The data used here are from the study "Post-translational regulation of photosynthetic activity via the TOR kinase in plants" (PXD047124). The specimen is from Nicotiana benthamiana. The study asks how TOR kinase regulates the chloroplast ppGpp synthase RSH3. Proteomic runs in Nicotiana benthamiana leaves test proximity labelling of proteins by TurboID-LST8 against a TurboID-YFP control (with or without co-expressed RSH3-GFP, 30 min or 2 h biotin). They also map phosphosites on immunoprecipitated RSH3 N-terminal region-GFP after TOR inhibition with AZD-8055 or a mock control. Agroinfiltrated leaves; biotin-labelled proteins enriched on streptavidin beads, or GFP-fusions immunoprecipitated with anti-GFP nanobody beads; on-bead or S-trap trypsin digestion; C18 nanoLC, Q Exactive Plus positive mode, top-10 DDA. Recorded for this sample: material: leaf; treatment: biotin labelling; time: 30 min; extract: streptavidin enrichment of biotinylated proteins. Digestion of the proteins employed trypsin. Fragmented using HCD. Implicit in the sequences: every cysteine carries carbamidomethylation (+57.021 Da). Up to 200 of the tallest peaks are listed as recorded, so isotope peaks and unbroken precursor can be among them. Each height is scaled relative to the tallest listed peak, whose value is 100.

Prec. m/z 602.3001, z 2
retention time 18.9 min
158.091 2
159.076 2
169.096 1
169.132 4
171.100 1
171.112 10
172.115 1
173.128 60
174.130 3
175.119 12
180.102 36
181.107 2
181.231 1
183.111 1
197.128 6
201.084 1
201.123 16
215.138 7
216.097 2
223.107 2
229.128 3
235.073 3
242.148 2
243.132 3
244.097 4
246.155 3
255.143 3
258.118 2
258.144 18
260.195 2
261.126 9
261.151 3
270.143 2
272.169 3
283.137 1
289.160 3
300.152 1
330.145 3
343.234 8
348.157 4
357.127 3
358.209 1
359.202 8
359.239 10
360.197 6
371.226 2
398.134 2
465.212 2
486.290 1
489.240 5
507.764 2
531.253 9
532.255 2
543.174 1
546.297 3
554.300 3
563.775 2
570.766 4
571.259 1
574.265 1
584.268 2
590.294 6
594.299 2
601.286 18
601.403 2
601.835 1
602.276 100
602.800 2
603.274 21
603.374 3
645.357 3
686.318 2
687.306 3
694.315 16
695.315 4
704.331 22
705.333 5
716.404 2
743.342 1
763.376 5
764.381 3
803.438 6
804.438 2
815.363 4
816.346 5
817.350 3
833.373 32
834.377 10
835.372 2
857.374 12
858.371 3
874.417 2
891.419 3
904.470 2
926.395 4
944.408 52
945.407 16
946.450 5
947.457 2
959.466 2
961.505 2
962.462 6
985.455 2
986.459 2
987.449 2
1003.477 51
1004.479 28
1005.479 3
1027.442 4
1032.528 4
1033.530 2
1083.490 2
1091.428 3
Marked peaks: y1-NH3 at 158.09, int(IG) at 171.11, int(IG) iso1 at 172.12, a2 at 173.13, a2 iso1 at 174.13, y1 at 175.12, b2-H2O at 183.11, b2 at 201.12, int(LE-CO) at 215.14, int(NT) at 216.10, int(LE) at 243.13, b3 at 258.14, y2 at 289.16, int(GLE) at 300.15, a4 at 343.23, y3 at 360.20, b4 at 371.23, y8-NH3(2+) at 465.21, y4 at 489.24, y5 at 590.29, y6-H2O at 686.32, y6-NH3 at 687.31, y6 at 704.33, y6 iso1 at 705.33, y7-H2O at 815.36, y7-NH3 at 816.35, y7-NH3 iso1 at 817.35, y7 at 833.37, y7 iso1 at 834.38, y8 at 946.45, y8 iso1 at 947.46, y9-H2O at 985.46, y9-H2O iso1 at 986.46, y9 at 1003.48, y9 iso1 at 1004.48, y9 iso2 at 1005.48
Proposed sequence: SIGLENTEANR
Reliability: 99%
Could also be: none
Modified residues: none
Chemical formula: C48H82N16O20
Monoisotopic mass: 1202.5891 Da
Mass error: -2.9 ppm
Bond coverage: 9 of 10
Observed mass: 1202.586 Da
Residues whose order the peaks leave open: S1-I2